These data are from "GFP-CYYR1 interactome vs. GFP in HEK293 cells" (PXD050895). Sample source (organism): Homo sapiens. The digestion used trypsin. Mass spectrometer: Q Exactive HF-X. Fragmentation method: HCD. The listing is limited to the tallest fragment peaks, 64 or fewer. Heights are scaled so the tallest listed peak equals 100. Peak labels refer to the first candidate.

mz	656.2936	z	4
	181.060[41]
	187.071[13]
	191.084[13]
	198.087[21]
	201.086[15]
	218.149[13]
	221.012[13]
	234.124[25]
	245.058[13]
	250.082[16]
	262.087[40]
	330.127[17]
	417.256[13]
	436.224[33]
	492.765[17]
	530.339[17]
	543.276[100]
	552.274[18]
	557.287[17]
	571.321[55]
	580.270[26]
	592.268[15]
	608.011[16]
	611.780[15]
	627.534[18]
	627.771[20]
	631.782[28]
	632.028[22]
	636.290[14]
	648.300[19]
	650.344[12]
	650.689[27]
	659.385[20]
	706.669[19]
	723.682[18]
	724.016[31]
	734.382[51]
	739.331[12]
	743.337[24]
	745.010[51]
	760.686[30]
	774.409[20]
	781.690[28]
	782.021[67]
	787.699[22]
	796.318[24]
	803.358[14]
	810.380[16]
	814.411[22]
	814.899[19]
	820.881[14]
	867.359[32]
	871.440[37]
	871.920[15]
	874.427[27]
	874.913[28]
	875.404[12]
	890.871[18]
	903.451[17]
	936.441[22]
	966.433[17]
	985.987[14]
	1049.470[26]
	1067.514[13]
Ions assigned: 659.39 (y6), 774.41 (y7), 543.28 (y5-NH3), 198.09 (b2-H2O)
Candidate: SQLSLTEEDDSGINDEDDVENLGK
Assignment confidence: 0.60
Also possible: none of these, 0.40
Neutral mass: 2621.145 Da